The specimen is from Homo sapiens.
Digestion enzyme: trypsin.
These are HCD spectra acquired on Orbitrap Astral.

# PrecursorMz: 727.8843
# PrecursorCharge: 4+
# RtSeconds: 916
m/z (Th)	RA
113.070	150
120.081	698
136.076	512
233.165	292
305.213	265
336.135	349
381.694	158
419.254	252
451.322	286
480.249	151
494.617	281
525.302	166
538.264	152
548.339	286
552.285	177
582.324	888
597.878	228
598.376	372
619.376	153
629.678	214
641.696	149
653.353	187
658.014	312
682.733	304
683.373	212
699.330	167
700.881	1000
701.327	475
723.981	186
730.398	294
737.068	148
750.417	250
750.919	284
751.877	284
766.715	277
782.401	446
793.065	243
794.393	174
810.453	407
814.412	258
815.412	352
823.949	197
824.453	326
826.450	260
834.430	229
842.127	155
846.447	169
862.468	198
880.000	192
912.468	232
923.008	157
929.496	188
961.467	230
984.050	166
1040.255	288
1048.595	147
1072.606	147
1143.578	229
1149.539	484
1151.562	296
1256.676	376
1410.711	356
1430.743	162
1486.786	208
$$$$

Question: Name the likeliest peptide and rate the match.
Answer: (tmtpro)-NYAEAK(tmtpro)DVFLGMFLYEYAR
Probability correct: 99%

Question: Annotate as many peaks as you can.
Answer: 120.081 -> immonium F; 136.076 -> immonium Y; 305.213 -> cleaved tag; 336.135 -> internal-GMF; 419.254 -> b1; 538.264 -> y4; 582.324 -> b2; 619.376 -> internal-AK(tmtpro)D; 653.353 -> b3; 700.881 -> b7++; 701.327 -> y5; 750.417 -> b8++; 750.919 -> b8++ 13C; 782.401 -> b4; 814.412 -> y6; 823.949 -> b9++; 824.453 -> b9++ 13C; 961.467 -> y7; 1149.539 -> y9

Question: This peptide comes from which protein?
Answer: Albumin (ALB, P02768), residues 342 to 360.

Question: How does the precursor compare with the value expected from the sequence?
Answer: m/z (calc) = 727.8854; error = -1.6 ppm.

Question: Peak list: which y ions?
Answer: y4, y5, y6, y7 and y9.

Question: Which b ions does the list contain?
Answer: b1, b2, b3, b4, b7, b8 and b9.